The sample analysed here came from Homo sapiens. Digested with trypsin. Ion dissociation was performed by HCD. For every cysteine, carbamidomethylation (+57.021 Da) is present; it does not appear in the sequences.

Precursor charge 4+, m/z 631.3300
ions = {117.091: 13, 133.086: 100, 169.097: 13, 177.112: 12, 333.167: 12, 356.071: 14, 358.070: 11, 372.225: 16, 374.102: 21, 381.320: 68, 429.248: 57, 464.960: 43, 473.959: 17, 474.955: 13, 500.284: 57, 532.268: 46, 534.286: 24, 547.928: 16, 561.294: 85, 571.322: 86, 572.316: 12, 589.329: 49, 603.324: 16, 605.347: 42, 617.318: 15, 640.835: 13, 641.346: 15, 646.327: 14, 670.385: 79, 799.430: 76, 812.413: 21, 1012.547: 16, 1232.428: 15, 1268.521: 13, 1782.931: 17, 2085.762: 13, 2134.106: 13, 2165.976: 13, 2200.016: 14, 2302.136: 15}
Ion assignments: 372.225 = y4; 429.248 = y5; 500.284 = y6; 571.322 = y7; 640.835 = b12^2; 670.385 = y8; 799.430 = y9; 812.413 = b15^2; 1012.547 = y11
Matches:
1. RRVENSIPAAGETQNVEVAAGPAGK as its M+1 isotope - 80%
2. RRVENSIPAAGETQ[+0.9840]NVEVAAGPAGK - 5%
Species: Homo sapiens